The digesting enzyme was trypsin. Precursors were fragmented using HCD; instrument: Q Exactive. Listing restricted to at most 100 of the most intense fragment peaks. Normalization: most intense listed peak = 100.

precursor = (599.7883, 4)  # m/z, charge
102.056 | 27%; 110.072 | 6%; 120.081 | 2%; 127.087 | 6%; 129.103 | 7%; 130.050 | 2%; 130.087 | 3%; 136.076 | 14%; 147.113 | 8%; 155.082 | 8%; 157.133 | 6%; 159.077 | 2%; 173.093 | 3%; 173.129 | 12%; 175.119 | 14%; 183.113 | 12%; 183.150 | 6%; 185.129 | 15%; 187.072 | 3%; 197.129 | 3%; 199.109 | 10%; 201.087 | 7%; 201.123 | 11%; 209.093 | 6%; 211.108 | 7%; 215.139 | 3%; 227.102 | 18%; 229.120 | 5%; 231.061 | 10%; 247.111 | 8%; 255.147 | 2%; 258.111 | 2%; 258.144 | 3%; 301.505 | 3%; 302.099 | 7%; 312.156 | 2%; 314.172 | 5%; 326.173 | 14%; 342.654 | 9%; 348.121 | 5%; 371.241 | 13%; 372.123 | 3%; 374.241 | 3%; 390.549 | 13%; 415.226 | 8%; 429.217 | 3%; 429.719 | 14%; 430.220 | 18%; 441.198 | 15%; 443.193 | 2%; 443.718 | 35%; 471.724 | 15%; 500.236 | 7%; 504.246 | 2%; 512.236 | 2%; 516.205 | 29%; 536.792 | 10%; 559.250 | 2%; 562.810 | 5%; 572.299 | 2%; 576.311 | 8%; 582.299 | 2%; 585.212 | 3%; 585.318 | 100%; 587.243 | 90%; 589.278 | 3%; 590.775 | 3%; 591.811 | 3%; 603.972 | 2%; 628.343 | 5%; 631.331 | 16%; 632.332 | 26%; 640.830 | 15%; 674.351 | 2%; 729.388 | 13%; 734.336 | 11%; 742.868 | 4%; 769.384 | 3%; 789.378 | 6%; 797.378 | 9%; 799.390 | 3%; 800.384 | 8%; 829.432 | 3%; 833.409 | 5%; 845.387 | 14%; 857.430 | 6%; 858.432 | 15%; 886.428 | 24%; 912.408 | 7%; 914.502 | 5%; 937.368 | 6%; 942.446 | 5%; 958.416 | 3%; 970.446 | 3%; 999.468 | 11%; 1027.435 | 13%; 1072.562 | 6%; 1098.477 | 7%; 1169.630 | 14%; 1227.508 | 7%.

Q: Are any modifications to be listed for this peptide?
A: Yes. Modification entry: carbamidomethylation on K15.

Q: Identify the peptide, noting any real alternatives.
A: RDEDAPLDDAEPGTK(cam)TQEPVR (probable)

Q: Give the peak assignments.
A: 175.119 (y1); 371.241 (y3); 628.343 (y5); 729.388 (y6); 914.502 (y7); 536.792 (y9++); 1169.630 (y10); 585.318 (y10++); 390.549 (y10+++); 742.868 (y13++); 800.384 (y14++); 603.972 (y16+++); 516.205 (b4); 587.243 (b5); 342.654 (b6++); 797.378 (b7); 912.408 (b8); 1027.435 (b9); 1098.477 (b10); 1227.508 (b11); 576.311 (y10-H2O++); 640.830 (y11-H2O++); 559.250 (a5); 769.384 (a7); 127.087 (internal PG-CO); 155.082 (internal PG); 159.077 (internal GT); 173.093 (internal AE-CO); 187.072 (internal DA); 197.129 (internal PV); 199.109 (internal EP-CO); 201.087 (internal AE); 201.123 (internal LD-CO); 209.093 (internal EP-H2O); 227.102 (internal EP); 229.120 (internal LD); 231.061 (internal DD); 258.111 (internal QE); 302.099 (internal DDA); 326.173 (internal PLD); 441.198 (internal PLDD); 512.236 (internal PLDDA); 102.056 (imm(E))

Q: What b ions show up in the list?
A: b4, b5, b6, b7, b8, b9, b10 and b11.